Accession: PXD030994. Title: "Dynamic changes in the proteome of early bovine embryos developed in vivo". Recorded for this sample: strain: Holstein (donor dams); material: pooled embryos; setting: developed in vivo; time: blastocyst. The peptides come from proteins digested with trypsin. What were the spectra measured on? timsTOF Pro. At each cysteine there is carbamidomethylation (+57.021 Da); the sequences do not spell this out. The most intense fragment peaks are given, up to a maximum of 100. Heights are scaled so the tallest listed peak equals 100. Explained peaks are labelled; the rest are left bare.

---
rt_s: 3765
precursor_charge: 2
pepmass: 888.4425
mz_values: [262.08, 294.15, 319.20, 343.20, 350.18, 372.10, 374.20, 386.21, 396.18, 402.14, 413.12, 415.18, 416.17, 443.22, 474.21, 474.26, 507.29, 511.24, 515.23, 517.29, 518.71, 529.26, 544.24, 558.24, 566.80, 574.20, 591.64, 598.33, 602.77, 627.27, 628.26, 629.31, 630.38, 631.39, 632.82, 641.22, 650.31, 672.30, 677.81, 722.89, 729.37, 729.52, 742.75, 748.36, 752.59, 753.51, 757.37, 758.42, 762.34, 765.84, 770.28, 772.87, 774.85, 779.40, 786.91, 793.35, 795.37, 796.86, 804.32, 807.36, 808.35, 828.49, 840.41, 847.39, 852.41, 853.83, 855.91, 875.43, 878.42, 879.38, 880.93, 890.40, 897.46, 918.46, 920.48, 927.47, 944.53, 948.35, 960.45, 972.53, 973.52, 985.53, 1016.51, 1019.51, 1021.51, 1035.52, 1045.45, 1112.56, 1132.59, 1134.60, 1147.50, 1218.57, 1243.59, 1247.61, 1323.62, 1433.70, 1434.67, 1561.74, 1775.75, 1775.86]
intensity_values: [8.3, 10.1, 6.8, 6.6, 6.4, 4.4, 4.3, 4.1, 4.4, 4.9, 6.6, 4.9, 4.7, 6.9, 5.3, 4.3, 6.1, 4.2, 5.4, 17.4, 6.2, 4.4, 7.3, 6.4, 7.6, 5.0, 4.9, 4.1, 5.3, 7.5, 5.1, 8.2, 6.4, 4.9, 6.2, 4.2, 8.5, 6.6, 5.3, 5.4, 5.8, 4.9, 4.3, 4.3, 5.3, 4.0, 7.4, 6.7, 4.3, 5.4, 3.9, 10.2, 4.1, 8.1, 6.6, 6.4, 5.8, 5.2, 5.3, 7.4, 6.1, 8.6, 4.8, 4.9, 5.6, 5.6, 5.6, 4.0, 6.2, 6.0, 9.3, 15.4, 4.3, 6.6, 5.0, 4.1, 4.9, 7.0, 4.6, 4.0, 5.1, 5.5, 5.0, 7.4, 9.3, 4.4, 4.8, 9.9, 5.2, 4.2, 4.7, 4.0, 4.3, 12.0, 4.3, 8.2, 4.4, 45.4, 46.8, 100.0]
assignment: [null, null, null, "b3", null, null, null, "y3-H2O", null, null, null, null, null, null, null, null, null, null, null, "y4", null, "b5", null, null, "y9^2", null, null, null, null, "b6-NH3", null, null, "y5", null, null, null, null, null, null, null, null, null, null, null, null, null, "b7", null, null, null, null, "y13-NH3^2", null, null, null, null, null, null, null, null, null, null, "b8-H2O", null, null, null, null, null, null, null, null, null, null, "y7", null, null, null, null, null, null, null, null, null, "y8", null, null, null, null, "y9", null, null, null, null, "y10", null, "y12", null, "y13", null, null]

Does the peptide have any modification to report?
Modifications to report: none.

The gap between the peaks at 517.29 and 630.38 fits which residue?
The step is 113.09; leucine or isoleucine (L/I) has residue mass 113.08 and matches it.

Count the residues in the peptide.
A total of 15 residues.

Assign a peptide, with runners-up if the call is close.
1. TLQGEDLTCQILEQK (0.99)

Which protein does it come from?
Golgin A4 (GOLGA4, A0A3Q1N365), residues 1890 to 1904.

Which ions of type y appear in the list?
y4, y5, y7, y8, y9, y10, y12 and y13.

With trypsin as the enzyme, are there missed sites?
There are none.